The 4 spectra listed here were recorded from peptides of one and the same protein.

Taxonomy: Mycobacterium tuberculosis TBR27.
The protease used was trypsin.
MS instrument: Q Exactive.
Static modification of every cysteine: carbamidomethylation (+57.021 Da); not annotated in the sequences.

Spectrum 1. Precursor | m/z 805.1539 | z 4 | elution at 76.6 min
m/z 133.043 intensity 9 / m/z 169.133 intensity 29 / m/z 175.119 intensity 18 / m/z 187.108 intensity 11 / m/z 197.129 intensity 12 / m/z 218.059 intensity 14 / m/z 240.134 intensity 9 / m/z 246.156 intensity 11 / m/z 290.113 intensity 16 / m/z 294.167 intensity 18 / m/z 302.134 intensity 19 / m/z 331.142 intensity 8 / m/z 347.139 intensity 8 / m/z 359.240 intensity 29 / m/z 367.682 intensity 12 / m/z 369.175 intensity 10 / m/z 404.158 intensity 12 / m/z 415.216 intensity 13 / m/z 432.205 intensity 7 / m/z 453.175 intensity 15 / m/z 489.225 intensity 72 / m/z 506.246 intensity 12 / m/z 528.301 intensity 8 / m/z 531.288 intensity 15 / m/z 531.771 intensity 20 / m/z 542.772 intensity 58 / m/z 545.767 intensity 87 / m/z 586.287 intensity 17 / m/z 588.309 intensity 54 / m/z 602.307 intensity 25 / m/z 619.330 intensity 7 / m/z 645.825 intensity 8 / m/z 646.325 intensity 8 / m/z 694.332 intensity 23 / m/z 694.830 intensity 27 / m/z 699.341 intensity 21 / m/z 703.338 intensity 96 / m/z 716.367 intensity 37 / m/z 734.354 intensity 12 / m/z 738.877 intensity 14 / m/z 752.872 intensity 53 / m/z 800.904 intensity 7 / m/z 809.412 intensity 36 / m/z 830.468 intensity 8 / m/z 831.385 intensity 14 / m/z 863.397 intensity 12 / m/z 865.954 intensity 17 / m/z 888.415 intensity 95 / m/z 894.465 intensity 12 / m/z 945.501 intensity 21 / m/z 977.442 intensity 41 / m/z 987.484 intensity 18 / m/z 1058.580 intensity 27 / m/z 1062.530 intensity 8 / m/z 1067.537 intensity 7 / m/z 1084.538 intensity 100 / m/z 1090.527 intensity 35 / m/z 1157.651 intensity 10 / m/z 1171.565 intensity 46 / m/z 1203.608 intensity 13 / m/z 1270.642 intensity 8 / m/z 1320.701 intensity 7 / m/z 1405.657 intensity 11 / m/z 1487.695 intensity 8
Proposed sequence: RHPDLDENLISDVILGCVSPVGDQGGDIAR (0.99)
Peak identities: y11 (1084.538) | b12^2 (703.338) | y9 (888.415) | b9^2 (545.767) | b8^2 (489.225) | y11^2 (542.772) | y6 (588.309) | b13^2 (752.872) | y12 (1171.565) | b8 (977.442) | y7 (716.367) | b14^2 (809.412) | b9 (1090.527) | PV-CO internal (169.133) | y3 (359.240) | b12-NH3^2 (694.830) | b10^2 (602.307) | b12-H2O^2 (694.332) | y7-NH3 (699.341) | SDV internal (302.134) | b2 (294.167) | y10 (987.484) | y1 (175.119) | y12^2 (586.287) | b15^2 (865.954) | y5 (531.288) | GC internal (218.059) | b10 (1203.608) | ISDV internal (415.216) | b16^2 (894.465) | PV internal (197.129) | GCVS internal (404.158) | b4 (506.246) | b7 (863.397) | b6 (734.354) | b6^2 (367.682) | b3-H2O^2 (187.108) | y2 (246.156) | b12 (1405.657) | PVGD internal (369.175) | imm C(cam) (133.043) | a9 (1062.530) | CVS internal (347.139) | LGC internal (331.142) | y15 (1487.695) | b11^2 iso1 (646.325) | b11^2 (645.825) | y13 (1270.642) | b19^2 (1067.537) | b7^2 (432.205) | b5 (619.330)

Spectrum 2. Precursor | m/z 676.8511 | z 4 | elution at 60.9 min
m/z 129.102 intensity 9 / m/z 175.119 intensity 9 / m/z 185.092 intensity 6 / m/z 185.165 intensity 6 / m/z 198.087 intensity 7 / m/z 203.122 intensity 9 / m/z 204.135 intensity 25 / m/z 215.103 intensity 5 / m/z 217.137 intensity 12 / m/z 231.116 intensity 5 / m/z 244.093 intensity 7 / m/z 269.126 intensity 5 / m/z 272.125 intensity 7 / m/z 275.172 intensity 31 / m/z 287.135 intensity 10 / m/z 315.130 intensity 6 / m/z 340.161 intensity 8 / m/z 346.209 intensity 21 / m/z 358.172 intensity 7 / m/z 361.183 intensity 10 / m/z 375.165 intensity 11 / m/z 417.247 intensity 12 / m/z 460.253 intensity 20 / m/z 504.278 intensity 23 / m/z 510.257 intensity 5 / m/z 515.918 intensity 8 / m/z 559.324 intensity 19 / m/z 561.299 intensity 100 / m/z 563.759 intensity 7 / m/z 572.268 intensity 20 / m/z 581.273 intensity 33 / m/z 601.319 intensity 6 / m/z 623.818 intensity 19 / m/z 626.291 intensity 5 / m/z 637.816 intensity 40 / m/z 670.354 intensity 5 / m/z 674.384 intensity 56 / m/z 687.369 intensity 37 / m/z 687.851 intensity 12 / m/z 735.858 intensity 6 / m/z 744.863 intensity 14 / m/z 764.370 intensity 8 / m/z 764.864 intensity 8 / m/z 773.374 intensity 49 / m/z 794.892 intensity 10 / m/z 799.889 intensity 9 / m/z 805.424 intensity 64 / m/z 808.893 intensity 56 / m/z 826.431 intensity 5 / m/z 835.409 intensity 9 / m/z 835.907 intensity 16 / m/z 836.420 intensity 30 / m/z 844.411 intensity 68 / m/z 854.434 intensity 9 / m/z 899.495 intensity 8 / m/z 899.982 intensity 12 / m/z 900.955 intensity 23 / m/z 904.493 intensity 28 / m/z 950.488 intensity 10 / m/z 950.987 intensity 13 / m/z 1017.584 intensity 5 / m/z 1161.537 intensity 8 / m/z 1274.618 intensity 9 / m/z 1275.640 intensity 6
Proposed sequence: INHVHTGGNSSGIVDGAALVMIGSAAAGK (0.99)
Peak identities: y7 (561.299) | b18^2 (844.411) | y9 (805.424) | y8 (674.384) | b17^2 (808.893) | b16^2 (773.374) | b13^2 (637.816) | b12^2 (581.273) | y3 (275.172) | b18-H2O^2 iso2 (836.420) | y10 (904.493) | y2 (204.135) | y6 (504.278) | b19^2 (900.955) | y4 (346.209) | b12-H2O^2 (572.268) | b18-H2O^2 iso1 (835.907) | b15^2 (744.863) | b20^2 iso1 (950.987) | y5 (417.247) | GSAA internal (287.135) | b20^2 (950.488) | b18-H2O^2 (835.409) | VM-CO internal (203.122) | b17-H2O^2 (799.889) | y1-H2O (129.102) | b13 (1274.618) | b16^3 (515.918) | b16-NH3^2 (764.864) | b12 (1161.537) | b16-H2O^2 (764.370) | DGA internal (244.093) | VDG internal (272.125) | b5 (601.319) | DGAA internal (315.130) | b15-H2O^2 (735.858) | b13 iso1 (1275.640) | y11 (1017.584) | y27^3 (826.431) | VM internal (231.116) | VD internal (215.103)

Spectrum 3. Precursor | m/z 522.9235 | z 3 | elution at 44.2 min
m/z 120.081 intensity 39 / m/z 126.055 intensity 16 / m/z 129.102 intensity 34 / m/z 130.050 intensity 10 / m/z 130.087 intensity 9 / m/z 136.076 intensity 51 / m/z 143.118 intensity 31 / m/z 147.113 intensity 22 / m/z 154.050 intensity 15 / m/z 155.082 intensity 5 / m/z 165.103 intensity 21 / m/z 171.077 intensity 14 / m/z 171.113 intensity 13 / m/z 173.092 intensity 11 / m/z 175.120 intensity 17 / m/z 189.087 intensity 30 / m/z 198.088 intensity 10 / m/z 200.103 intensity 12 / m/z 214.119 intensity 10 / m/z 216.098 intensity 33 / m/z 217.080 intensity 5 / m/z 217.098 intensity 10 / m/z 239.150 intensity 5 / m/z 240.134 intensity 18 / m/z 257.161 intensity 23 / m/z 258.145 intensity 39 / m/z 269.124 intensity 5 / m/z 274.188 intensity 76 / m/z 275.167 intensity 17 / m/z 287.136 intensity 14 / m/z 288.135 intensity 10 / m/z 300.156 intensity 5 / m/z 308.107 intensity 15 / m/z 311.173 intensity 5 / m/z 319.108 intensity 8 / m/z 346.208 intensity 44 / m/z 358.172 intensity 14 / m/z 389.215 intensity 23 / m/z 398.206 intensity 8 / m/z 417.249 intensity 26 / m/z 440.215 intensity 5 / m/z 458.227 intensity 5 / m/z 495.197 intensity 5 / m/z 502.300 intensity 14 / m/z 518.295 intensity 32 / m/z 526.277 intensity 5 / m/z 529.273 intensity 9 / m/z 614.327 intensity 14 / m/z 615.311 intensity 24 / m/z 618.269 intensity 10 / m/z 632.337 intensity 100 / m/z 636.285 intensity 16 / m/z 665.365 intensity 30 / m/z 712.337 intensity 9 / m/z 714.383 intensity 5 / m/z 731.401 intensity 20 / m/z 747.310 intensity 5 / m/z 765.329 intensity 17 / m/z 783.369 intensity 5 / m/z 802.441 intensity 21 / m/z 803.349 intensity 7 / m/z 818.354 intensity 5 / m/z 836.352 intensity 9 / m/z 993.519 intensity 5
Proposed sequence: FCASGLEAVNTAAQK (0.99)
Peak identities: y6 (632.337) | y3 (346.208) | imm F (120.081) | y2-NH3 (258.145) | y1-H2O (129.102) | NT internal (216.098) | y5 (518.295) | GL-CO internal (143.118) | y4 (417.249) | y6-NH3 (615.311) | y2-H2O (257.161) | y1 (147.113) | y8 (802.441) | y7 (731.401) | y2 (275.167) | b7 (765.329) | b6 (636.285) | b2 (308.107) | y6-H2O (614.327) | NTA internal (287.136) | NTAA internal (358.172) | GL internal (171.113) | AQ internal (200.103) | TA internal (173.092) | NT-H2O internal (198.088) | b6-H2O (618.269) | NT internal iso1 (217.098) | VN internal (214.119) | y1-NH3 (130.087) | b8 (836.352) | CAS internal (319.108) | TA-H2O internal (155.082) | y7-NH3 (714.383) | NTA-H2O internal (269.124) | b7-H2O (747.310) | b8-H2O (818.354) | GLE internal (300.156)

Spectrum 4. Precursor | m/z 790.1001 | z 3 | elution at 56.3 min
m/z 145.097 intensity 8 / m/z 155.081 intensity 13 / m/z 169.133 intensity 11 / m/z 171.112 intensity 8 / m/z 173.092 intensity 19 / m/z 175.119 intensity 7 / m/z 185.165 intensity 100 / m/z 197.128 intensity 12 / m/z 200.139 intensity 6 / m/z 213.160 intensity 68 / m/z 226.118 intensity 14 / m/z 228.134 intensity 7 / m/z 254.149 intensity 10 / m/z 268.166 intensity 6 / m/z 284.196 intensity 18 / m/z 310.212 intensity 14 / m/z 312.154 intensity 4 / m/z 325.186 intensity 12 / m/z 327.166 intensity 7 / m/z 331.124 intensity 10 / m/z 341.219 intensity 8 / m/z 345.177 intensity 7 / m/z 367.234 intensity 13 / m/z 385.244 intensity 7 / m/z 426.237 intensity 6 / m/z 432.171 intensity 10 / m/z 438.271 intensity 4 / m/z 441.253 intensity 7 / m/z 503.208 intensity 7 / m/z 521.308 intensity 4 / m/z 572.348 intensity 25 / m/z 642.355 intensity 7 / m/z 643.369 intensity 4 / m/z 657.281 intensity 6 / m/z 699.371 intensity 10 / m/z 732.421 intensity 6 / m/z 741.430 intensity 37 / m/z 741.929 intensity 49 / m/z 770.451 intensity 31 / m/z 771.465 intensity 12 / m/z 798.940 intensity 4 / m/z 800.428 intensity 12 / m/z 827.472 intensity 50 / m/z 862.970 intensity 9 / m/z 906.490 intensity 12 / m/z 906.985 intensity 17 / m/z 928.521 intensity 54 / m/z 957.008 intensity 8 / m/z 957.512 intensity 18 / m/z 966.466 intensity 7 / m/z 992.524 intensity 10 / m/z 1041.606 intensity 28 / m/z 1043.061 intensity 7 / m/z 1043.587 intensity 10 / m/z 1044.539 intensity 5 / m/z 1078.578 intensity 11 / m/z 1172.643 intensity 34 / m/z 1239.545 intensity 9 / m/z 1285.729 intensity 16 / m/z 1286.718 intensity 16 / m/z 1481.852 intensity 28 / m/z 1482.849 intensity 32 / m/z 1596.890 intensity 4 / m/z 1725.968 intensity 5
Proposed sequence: IVATATSGADPVIMLTGPTPATRK (0.99)
Peak identities: a2 (185.165) | b2 (213.160) | y9 (928.521) | y8 (827.472) | y14^2 iso1 (741.929) | y14^2 (741.430) | y11 (1172.643) | y14 iso1 (1482.849) | y7 (770.451) | y10 (1041.606) | y14 (1481.852) | y5 (572.348) | AT internal (173.092) | y19^2 iso1 (957.512) | b3 (284.196) | y18^2 iso1 (906.985) | y12 iso1 (1286.718) | y12 (1285.729) | PVI internal (310.212) | GP internal (155.081) | b4-H2O (367.234) | y18^2 (906.490) | y7 iso1 (771.465) | PV internal (197.128) | PV-CO internal (169.133) | y22^2 (1078.578) | SGAD internal (331.124) | y20^2 (992.524) | y17^2 (862.970) | y19^2 (957.008) | VA internal (171.112) | AT-CO internal (145.097) | PVIM internal (441.253) | ATAT internal (345.177) | b4 (385.244) | y21^2 (1043.061) | y14-H2O^2 (732.421) | y15^2 (798.940) | y12^2 (643.369) | y15 (1596.890) | DPV internal (312.154) | y10^2 (521.308) | b5-H2O (438.271)

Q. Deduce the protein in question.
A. Putative acyltransferase Rv0859 (fadA, O53871).

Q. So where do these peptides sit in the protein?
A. RHPDLDENLISDVILGCVSPVGDQGGDIAR (42-71), FCASGLEAVNTAAQK (91-105), INHVHTGGNSSGIVDGAALVMIGSAAAGK (248-276), IVATATSGADPVIMLTGPTPATRK (286-309).

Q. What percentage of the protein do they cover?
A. The sequence coverage is 98 of 403 residues, equal to 24%.